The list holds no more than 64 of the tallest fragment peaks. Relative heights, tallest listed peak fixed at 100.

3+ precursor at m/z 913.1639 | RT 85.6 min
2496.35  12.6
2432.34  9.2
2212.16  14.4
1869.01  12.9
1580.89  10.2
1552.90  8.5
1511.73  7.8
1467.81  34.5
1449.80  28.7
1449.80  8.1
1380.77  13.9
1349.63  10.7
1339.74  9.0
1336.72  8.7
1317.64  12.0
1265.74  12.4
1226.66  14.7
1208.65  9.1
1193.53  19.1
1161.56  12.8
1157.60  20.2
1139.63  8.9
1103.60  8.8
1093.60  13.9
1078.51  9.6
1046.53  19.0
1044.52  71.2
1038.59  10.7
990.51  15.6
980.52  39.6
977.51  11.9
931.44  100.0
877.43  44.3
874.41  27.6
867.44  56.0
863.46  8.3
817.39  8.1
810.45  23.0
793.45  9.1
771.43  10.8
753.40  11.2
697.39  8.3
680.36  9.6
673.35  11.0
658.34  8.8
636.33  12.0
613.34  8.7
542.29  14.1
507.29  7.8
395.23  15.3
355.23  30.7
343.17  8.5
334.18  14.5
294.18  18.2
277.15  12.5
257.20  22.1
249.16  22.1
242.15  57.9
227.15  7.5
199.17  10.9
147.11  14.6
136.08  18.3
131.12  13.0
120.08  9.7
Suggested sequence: IQLIDNLLDKVDSLIIGGGM[Oxidation]AFTFK
Confidence: fairly high, 90%
Runners-up: IQLIDNLLDKVDSIIIGGGM[Oxidation]AFTFK (very low, 5%)
These differ only by I and L, which have the same mass.
Mods: oxidation on M20; Chemical formula: C125H205N29O37S; Calculated monoisotopic mass: 2736.4772 Da; Mass error: -2.7 ppm; Order not shown by the fragments: I1-Q2, I4-N6, L7-D9, K10-V11, G19-M20, A21-F22
Explained peaks (best match):
mz,ion
120.08,imm. F
147.11,y1
242.15,b2
277.15,y2-NH3
294.18,y2
355.23,b3
395.23,y3
613.34,y5
680.36,b6-NH3
697.39,b6
793.45,b7-NH3
817.39,y7
867.44,y9-CH4SO
874.41,y8
931.44,y9
980.52,y10-CH4SO
1038.59,b9
1044.52,y10
1157.60,y11
1265.74,b11
1380.77,b12
1449.80,b13-H2O
1467.81,b13
1552.90,a14
1580.89,b14
2432.34,y23-CH4SO
2496.35,y23

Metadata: The proteins had been digested by trypsin.